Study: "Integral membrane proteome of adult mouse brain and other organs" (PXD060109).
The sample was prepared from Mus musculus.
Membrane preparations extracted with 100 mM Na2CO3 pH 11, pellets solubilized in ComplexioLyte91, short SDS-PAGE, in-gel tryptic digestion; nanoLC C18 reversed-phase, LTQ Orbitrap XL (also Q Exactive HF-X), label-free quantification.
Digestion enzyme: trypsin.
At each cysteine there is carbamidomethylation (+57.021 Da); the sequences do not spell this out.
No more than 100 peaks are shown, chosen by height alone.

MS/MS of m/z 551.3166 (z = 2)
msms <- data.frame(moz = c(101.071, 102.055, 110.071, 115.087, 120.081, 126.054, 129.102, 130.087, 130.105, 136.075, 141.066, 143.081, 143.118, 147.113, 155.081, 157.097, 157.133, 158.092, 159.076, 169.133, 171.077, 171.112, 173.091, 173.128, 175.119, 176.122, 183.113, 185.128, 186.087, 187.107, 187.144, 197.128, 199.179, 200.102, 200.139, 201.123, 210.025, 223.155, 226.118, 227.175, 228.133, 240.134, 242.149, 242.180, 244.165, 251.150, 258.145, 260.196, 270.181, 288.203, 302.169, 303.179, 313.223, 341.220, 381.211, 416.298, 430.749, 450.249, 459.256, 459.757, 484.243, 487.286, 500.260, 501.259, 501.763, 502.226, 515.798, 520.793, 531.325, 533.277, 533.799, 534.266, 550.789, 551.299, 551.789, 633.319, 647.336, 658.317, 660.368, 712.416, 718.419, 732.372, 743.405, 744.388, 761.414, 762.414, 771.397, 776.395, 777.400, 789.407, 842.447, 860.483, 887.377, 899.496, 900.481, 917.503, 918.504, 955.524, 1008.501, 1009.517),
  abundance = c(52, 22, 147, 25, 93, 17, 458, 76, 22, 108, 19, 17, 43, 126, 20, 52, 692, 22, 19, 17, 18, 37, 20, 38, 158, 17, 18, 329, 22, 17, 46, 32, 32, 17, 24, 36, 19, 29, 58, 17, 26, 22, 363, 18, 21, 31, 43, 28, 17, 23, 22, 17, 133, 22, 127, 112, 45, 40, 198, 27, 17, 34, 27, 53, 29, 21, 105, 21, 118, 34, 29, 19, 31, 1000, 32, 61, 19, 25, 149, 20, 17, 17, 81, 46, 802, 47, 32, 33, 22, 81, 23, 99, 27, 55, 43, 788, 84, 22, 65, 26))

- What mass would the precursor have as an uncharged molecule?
  The expression (m/z − 1.00728) × 2 evaluates to 1100.619 Da.

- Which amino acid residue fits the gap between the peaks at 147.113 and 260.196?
  The difference is 113.083, which corresponds to leucine or isoleucine (L/I), residue mass 113.084.

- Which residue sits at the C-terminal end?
  It is lysine (K).

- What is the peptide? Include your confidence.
  ALGVTEDRLK
ID confidence: 99%
Could also be: none in contention

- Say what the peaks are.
  102.06 is immonium E, 129.10 is y1-H2O, 130.09 is y1-NH3, 130.11 is y1-H2O iso1, 143.12 is int. LG-CO, 147.11 is y1, 157.10 is int. GV, 157.13 is a2, 171.11 is int. LG, 173.13 is int. VT-CO, 183.11 is int. VT-H2O, 185.13 is b2, 201.12 is int. VT, 240.13 is int. GVT-H2O, 242.15 is b3, 258.15 is int. GVT, 260.20 is y2, 270.18 is int. LGV, 313.22 is a4, 341.22 is b4, 381.21 is y6²⁺, 416.30 is y3, 430.75 is y7²⁺, 450.25 is y8-H2O²⁺, 459.26 is y8²⁺, 459.76 is y8²⁺ iso1, 502.23 is int. TEDR, 515.80 is y9²⁺, 531.33 is y4, 660.37 is y5, 743.41 is y6-H2O, 744.39 is y6-NH3, 761.41 is y6, 762.41 is y6 iso1, 860.48 is y7, 899.50 is y8-H2O, 900.48 is y8-NH3, 917.50 is y8, 918.50 is y8 iso1, 955.52 is b9